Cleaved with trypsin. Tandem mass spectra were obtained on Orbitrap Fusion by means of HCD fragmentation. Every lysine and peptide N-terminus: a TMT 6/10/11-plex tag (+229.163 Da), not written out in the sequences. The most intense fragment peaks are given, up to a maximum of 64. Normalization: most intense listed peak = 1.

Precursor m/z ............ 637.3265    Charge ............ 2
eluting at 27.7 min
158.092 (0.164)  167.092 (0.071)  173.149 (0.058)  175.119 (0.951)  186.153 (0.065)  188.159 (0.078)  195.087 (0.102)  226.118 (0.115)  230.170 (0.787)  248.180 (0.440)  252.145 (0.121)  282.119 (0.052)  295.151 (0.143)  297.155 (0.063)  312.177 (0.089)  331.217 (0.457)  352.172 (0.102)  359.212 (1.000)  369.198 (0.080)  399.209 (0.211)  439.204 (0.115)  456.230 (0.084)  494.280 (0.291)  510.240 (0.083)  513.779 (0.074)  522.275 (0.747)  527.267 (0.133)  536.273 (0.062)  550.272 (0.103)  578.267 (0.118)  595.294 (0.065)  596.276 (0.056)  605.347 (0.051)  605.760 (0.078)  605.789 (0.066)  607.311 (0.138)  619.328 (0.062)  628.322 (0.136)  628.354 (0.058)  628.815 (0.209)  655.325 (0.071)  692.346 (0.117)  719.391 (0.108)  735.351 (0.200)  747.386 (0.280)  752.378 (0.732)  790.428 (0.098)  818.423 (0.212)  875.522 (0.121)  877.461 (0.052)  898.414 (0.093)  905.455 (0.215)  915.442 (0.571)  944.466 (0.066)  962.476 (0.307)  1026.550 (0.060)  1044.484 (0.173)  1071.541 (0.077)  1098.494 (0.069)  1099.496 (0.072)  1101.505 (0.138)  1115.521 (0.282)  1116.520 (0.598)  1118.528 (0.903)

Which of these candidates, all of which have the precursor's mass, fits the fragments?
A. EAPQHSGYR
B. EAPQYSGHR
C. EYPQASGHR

C. Totals of matched b and y ions: 4 for A, 10 for B and 16 for C.

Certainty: 99%
What each peak is:
ion	m/z
y1-17	158.092
GH-28 internal	167.092
y1	175.119
GH internal	195.087
PQ internal	226.118
tag ion	230.170
SGH internal	282.119
y2-17	295.151
PQA internal	297.155
y2	312.177
a1	331.217
y3-17	352.172
b1	359.212
y3	369.198
y4-17	439.204
y4	456.230
a2	494.280
y5-17	510.240
b2	522.275
y5	527.267
b8(2+)	550.272
PQASGH internal	578.267
b3	619.328
parent-18(2+)	628.322
parent-17(2+)	628.815
y6	655.325
a4	719.391
y7-17	735.351
b4	747.386
y7	752.378
a5	790.428
b5	818.423
a6	877.461
y8-17	898.414
b6	905.455
y8	915.442
b7-18	944.466
b7	962.476